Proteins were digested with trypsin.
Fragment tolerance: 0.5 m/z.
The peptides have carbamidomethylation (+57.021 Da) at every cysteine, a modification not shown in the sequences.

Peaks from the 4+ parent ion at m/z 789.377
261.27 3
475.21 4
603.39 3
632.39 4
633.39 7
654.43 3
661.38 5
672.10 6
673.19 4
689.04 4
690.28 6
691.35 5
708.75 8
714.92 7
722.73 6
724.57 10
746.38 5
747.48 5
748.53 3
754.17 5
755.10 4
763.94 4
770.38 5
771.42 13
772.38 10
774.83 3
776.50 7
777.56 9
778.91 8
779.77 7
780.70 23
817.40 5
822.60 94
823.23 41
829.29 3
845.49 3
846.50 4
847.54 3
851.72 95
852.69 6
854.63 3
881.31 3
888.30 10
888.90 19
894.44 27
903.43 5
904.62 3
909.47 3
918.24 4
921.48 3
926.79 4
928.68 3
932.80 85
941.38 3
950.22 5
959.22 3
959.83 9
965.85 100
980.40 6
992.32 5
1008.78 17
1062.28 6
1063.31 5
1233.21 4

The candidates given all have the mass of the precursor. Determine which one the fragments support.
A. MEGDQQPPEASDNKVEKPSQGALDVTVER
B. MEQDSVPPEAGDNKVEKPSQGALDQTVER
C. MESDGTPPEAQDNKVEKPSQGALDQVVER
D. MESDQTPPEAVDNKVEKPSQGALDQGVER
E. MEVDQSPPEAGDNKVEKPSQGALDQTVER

MEVDQSPPEAGDNKVEKPSQGALDQTVER, option E.

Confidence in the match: 99%
Identified fragments:
* 965.85 = y27^3
* 851.72 = y24^3
* 822.60 = y23^3
* 932.80 = y26^3
* 894.44 = y25^3
* 1008.78 = y28^3
* 888.30 = y25-H2O^3
* 959.83 = y27-H2O^3 or y27-NH3^3
* 690.28 = b6
* 950.22 = y17^2
* 632.39 = y5
* 1233.21 = y23^2
* 475.21 = b4
* 603.39 = b5
* 261.27 = b2